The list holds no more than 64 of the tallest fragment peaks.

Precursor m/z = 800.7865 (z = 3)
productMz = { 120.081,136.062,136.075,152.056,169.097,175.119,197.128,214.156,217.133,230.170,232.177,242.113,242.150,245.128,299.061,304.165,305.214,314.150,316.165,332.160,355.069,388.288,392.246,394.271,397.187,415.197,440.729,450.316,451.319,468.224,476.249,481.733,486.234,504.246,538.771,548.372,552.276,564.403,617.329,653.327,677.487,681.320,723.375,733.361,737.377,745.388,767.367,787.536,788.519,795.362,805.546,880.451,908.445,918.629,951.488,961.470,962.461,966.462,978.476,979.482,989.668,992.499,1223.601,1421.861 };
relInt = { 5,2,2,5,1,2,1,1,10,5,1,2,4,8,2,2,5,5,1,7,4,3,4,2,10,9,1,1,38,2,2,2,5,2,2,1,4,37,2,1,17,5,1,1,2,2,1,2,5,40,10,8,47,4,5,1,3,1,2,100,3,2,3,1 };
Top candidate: [TMTpro]-SC[Carbamidomethyl]ENLAPFSTALQLLK[TMTpro], 99%
Modified residues: a TMTpro tag on the N-terminus, carbamidomethylation on C2 and a TMTpro tag on K16; Calculated monoisotopic mass: 2399.3380 Da; Precursor error: -0.1 ppm; Explained intensity: 83%; Backbone bonds with an ion: 13 of 15; Protein match: Aminoacyl tRNA synthase complex-interacting multifunctional protein 2 (Aimp2, Q8R010); Protein positions: 305-320; Order not fixed by the main ion series: P7-F8, S9-T10
Peak annotations: {"451.32": "y1", "564.40": "y2", "677.49": "y3", "805.55": "y4", "918.63": "y5", "989.67": "y6", "1421.86": "y10", "392.25": "b1", "552.28": "b2", "681.32": "b3", "795.36": "b4", "908.45": "b5", "979.48": "b6", "1223.60": "b8", "787.54": "y4-H2O", "788.52": "y4-NH3", "961.47": "b6-H2O", "962.46": "b6-NH3", "653.33": "a3", "767.37": "a4", "880.45": "a5", "951.49": "a6", "169.10": "internal AP", "214.16": "internal LQ-CO", "217.13": "internal PF-CO", "242.15": "internal LQ", "245.13": "internal PF", "314.15": "internal PFS-H2O", "316.17": "internal APF", "332.16": "internal PFS", "504.25": "internal PFSTA", "617.33": "internal PFSTAL", "120.08": "F immonium", "305.21": "tag ion"}

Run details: Sample: Mus musculus. The sample: material: chondrocytes; extract: phosphopeptide enriched (Fe-NTA); fraction: 07. The enzyme used for digestion was trypsin. Note that the instrument was Orbitrap Fusion Lumos.